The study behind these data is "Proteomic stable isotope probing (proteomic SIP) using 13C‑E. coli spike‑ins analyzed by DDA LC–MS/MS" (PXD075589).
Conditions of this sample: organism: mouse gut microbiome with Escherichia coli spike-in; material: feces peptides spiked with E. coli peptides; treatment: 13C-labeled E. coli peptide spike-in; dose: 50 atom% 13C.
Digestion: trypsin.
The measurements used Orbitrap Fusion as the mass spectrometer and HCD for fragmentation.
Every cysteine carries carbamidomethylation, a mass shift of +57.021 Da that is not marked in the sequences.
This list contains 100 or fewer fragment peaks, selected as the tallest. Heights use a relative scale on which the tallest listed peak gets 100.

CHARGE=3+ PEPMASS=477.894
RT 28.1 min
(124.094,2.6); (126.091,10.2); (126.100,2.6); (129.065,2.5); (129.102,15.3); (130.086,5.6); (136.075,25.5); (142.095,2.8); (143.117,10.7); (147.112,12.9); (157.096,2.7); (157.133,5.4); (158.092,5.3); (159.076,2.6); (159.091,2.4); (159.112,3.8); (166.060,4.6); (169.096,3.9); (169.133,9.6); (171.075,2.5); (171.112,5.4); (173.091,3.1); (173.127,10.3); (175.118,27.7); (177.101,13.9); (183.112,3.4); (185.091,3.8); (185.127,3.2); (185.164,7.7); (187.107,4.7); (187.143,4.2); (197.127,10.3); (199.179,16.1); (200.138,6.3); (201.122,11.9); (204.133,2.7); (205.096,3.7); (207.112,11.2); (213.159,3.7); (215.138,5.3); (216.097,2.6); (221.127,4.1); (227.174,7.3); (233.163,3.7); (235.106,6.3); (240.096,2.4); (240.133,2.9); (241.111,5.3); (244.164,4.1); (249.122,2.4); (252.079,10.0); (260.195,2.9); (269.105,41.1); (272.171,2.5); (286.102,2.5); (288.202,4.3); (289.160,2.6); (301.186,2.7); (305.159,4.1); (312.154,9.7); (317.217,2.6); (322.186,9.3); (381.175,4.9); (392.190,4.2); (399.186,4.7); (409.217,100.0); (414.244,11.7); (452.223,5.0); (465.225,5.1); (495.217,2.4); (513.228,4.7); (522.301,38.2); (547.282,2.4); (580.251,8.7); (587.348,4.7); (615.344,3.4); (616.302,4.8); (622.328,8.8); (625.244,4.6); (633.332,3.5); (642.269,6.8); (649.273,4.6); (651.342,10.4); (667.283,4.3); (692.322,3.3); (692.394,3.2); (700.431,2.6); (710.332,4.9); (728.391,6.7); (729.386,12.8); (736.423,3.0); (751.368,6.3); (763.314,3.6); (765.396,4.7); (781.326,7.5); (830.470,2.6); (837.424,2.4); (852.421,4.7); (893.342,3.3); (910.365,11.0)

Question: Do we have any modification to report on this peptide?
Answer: No, nothing to report.

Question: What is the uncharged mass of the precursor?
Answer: M = (m/z − 1.00728) × 3 = 1430.660 Da.

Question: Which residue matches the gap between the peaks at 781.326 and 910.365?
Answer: The distance between the peaks is 129.039, which fits the residue mass of glutamate (E), 129.043.

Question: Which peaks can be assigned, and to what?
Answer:
y1 +R 175.118
y2 +F 322.186
y3 +S 409.217
y4 +I 522.301
y5 +E 651.342
y7 +SN 852.421
b2 +MH 269.105
b4 +PV 465.225
b5 +D 580.251
b6 +S 667.283
b7 +N 781.326
b8 +E 910.365
y1-17 158.092
y2-17 305.159
y3-17 392.190
y5-18 633.332
b6-18 649.273
b7-18 763.314
b8-17 893.342
a2 241.111
PV-28 internal 169.133
IS-28 internal 173.127
IS-18 internal 183.112
PV internal 197.127
IS internal 201.122
SF-28 internal 207.112
SF internal 235.106
PVD internal 312.154
PVDS internal 399.186
PVDSN internal 513.228
PVDSNE internal 642.269

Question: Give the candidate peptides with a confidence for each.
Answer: MHPVDSNEISFR, 0.99

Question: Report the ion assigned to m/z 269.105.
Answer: m/z 269.105 is b2: the first 2 residues (MH), charge 1+.

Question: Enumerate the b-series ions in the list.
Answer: b2, b4, b5, b6, b7 and b8.